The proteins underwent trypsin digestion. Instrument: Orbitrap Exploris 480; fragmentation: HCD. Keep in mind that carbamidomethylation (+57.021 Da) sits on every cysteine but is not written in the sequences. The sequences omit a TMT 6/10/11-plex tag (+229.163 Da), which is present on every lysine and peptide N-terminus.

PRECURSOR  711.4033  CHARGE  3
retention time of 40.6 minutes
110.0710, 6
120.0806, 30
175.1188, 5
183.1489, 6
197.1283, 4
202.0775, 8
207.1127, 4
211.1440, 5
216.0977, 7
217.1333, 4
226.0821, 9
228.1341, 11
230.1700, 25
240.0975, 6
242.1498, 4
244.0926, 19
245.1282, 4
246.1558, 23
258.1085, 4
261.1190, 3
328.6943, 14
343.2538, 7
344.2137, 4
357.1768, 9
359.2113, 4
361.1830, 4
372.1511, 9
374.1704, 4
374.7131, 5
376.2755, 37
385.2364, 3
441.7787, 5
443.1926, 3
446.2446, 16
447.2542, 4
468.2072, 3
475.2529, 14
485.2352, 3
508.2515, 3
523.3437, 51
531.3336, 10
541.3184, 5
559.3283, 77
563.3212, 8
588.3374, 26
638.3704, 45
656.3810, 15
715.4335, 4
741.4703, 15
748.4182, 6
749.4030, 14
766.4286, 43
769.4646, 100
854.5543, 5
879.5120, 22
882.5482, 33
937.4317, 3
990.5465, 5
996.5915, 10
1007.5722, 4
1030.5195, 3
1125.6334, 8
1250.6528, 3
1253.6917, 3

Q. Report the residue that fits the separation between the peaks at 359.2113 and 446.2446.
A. Taking the difference yields 87.0333, in agreement with serine (S), residue mass 87.0320.

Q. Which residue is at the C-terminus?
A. The residue is lysine (K).

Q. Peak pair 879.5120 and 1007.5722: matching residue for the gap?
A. Taking the difference yields 128.0602, in agreement with glutamine (Q), residue mass 128.0586.

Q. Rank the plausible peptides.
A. ESLPIINEQLQDFK, almost certain, 99%

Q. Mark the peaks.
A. b5 769.4646, b3 559.3283, y2 523.3437, y3 638.3704, y4 766.4286, y1 376.2755, b6 882.5482, imm(F) 120.0806, cleaved tag 230.1700, y5 879.5120, NE internal 244.0926, b2 446.2446, a5 741.4703, b4 656.3810, y4-NH3 749.4030, IN internal 228.1341, a3 531.3336, b7 996.5915, INE internal 357.1768, NEQ internal 372.1511, NE-H2O internal 226.0821, b8 1125.6334, NE-CO internal 216.0977, EQ-H2O internal 240.0975, y4-H2O 748.4182, LP-CO internal 183.1489, y4-H2O^2 374.7131, a6 854.5543, LP internal 211.1440, b3-H2O 541.3184, y6-NH3 990.5465, QL internal 242.1498, y6 1007.5722, EQ internal 258.1085, b1 359.2113, INEQ internal 485.2352, b9 1253.6917, y8 1250.6528

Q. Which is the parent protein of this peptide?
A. tRNA uridine(34) hydroxylase (trhO, A0ABM8K979, Chryseobacterium gambrini), residues 177 to 190 (other genes whose proteins hold it: 1).

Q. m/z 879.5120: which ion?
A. Identity of m/z 879.5120: y5 - the last 5 residues (LQDFK), charge 1+.